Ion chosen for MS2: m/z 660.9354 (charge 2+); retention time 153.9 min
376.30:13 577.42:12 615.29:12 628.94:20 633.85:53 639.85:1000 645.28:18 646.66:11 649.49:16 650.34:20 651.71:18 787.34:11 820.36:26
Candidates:
#1 (tmt)-YLAVAVVK(tmt) | fair
Precursor neutral mass: 1319.856 Da
Explained peaks: none made

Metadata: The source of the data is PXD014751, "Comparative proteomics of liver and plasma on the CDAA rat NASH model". The sample was sourced from Rattus norvegicus. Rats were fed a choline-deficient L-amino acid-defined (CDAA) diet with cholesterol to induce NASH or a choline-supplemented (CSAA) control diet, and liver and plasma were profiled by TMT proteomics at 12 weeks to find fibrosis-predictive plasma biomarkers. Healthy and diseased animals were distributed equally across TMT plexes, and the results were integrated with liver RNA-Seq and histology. Conditions of this sample: strain: Han Wistar (RjHan:WI); time: 12 weeks on diet; diet: CDAA and CSAA animals mixed in one TMT plex. Protein digestion was performed with trypsin. Run on Orbitrap Fusion Lumos, fragmented with CID. Expect fragment mass errors of up to 0.5 m/z.